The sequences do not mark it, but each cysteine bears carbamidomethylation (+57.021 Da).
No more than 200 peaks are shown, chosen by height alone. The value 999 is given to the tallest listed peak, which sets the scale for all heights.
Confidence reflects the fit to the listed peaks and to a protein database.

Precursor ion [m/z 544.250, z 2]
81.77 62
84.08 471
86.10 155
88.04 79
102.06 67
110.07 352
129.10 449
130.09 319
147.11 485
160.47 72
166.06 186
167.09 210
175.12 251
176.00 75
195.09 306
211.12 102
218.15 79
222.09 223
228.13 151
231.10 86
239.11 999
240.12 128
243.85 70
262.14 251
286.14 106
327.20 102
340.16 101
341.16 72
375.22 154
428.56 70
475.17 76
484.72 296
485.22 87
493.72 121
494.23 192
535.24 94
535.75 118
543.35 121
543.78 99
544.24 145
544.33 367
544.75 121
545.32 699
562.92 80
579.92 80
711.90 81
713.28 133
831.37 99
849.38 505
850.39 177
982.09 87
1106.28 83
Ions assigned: 147.11: y1 | 262.14: y2 | 375.22: y3 | 849.38: y7 | 493.72: y8²⁺ | 239.11: b2 | 340.16: b3 | 129.10: y1-H2O | 130.09: y1-NH3 | 831.37: y7-H2O | 484.72: y8-H2O²⁺ | 211.12: a2 | 535.24: parent-H2O²⁺ | 231.10: int TE | 475.17: int TEED | 84.08: immonium K-NH3 | 86.10: immonium L/I | 88.04: immonium D | 102.06: immonium E | 110.07: immonium H | 240.12: b2 13C | 485.22: y8-H2O²⁺ 13C | 535.75: parent-H2O²⁺ 13C | 850.39: y7 13C
Top hit: THTEEDLDK (prob. 0.99)
Mods: none
Molecular formula: C44H70N12O20
Share of listed intensity explained: 57%
Bond coverage: 6 of 8

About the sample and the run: The runs appear to be proteomic (1 µg total) injections of what may be sand samples, possibly extracted with acetic acid. They fall into two groups (e1 and e2) with three runs each. The protease used was trypsin. These are HCD spectra.